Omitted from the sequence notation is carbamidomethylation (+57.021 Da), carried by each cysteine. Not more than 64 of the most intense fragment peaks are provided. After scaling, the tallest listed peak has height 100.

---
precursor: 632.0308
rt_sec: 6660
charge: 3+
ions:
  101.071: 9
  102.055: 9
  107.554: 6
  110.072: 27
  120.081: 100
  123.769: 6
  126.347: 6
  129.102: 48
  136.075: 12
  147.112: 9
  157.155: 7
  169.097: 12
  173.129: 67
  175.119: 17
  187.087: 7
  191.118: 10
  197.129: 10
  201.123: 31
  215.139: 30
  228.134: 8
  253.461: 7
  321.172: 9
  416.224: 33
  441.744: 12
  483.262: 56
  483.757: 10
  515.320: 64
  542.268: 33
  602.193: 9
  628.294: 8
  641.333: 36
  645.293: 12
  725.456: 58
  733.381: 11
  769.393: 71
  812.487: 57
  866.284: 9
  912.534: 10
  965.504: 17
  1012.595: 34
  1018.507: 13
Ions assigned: 147.112 [y1], 515.320 [y5], 725.456 [y7], 812.487 [y8], 1012.595 [y10], 542.268 [b5], 641.333 [b6], 321.172 [b6++], 769.393 [b7], 441.744 [b8++], 129.102 [y1-H2O], 201.123 [y4-NH3++], 965.504 [b9-H2O], 483.262 [b9-H2O++], 483.757 [b9-NH3++], 169.097 [PA internal], 197.129 [LT-H2O internal], 215.139 [LT internal], 228.134 [VQ internal], 101.071 [immonium Q], 102.055 [immonium E]
Call: RAQGEVQLTVSPLPALSK
Estimated probability: 0.90
Calculated mass: 1893.0684 Da; Bonds covered: 8 of 17; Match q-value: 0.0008; Protein: Plexin-B2 (PLXNB2, F7E8S5); Location: 538-555

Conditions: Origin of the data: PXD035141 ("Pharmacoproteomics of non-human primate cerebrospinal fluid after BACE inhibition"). The sample was sourced from Macaca mulatta. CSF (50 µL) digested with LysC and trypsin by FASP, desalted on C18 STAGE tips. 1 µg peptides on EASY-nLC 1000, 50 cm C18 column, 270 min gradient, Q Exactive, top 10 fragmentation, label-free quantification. Experimental condition: material: cerebrospinal fluid. Cleaved with trypsin. The instrument was Q Exactive, and the fragmentation method was HCD.